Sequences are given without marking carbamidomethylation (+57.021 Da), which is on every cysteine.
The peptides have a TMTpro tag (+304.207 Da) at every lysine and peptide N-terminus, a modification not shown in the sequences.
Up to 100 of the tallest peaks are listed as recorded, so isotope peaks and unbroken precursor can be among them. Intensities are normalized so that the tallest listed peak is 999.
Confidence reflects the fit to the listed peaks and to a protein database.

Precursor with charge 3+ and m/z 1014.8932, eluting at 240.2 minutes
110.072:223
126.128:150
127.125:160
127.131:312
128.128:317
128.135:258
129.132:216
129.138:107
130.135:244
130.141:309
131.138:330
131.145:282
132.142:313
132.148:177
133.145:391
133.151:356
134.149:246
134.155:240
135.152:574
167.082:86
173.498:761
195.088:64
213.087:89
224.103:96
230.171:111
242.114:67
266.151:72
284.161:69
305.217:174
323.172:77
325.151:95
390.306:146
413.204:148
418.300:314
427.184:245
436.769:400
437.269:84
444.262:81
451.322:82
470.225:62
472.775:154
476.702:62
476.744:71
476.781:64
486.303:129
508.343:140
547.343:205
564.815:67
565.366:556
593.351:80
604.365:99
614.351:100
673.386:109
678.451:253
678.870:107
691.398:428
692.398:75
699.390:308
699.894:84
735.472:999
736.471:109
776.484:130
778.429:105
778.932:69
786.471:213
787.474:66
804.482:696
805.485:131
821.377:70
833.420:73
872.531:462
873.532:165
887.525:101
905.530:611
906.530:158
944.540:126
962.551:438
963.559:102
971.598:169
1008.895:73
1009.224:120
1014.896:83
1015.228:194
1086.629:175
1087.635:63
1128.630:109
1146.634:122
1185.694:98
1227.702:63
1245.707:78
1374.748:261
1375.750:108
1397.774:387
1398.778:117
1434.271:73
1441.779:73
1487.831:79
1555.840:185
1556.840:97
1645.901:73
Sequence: IEGSITGPSVEIGTPDVDVHGLGGK (very strong, 99%)
Modified residues: only the fixed ones; Error: +1.6 ppm; Explained intensity: 89%; Cleavages seen: 21 of 24; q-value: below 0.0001; Protein: AHNAK nucleoprotein (Ahnak, E9Q616); Protein positions: 410-434; Taxon: Mus musculus; Precursor neutral mass: 3041.658 Da; Order not fixed by the main ion series: P8-S9, G13-T14, P15-D16
Fragment assignments: 451.322 -> y1, 508.343 -> y2, 565.366 -> y3, 678.451 -> y4, 735.472 -> y5, 872.531 -> y6, 436.769 -> y6²⁺, 971.598 -> y7, 486.303 -> y7²⁺, 1086.629 -> y8, 1185.694 -> y9, 593.351 -> y9²⁺, 1397.774 -> y11, 699.390 -> y11²⁺, 1555.840 -> y13, 778.429 -> y13²⁺, 418.300 -> b1, 547.343 -> b2, 604.365 -> b3, 691.398 -> b4, 804.482 -> b5, 905.530 -> b6, 962.551 -> b7, 1146.634 -> b9, 1245.707 -> b10, 1374.748 -> b11, 1487.831 -> b12, 1645.901 -> b14, 673.386 -> b4-H2O, 786.471 -> b5-H2O, 887.525 -> b6-H2O, 944.540 -> b7-H2O, 1128.630 -> b9-H2O, 1227.702 -> b10-H2O, 390.306 -> a1, 776.484 -> a5, 1008.895 -> prec-H2O³⁺, 1014.896 -> prec³⁺, 195.088 -> int HG, 213.087 -> int PD, 224.103 -> int GPS-H2O, 242.114 -> int GPS, 266.151 -> int PSV-H2O, 284.161 -> int PSV, 413.204 -> int PSVE, 427.184 -> int PDVD, 110.072 -> Imm-H, 305.217 -> whole tag, 126.128 -> reporter ion, 127.125 -> reporter ion, 127.131 -> reporter ion, 128.128 -> reporter ion, 128.135 -> reporter ion, 129.132 -> reporter ion, 129.138 -> reporter ion, 130.135 -> reporter ion, 130.141 -> reporter ion, 131.138 -> reporter ion, 131.145 -> reporter ion, 132.142 -> reporter ion, 132.148 -> reporter ion, 133.145 -> reporter ion, 133.151 -> reporter ion, 134.149 -> reporter ion, 134.155 -> reporter ion, 135.152 -> reporter ion, 437.269 -> y6²⁺ 13C, 692.398 -> b4 13C, 699.894 -> y11²⁺ 13C, 736.471 -> y5 13C, 778.932 -> y13²⁺ 13C, 787.474 -> b5-H2O 13C, 805.485 -> b5 13C, 873.532 -> y6 13C, 906.530 -> b6 13C, 963.559 -> b7 13C, 1009.224 -> prec-H2O³⁺ 13C, 1015.228 -> prec³⁺ 13C, 1087.635 -> y8 13C, 1375.750 -> b11 13C, 1398.778 -> y11 13C, 1556.840 -> y13 13C

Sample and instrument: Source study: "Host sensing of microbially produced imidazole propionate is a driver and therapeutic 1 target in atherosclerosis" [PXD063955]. The sample was taken from Mus musculus. Proteins were digested with trypsin. Fragment spectra were generated by HCD and measured on Orbitrap Fusion.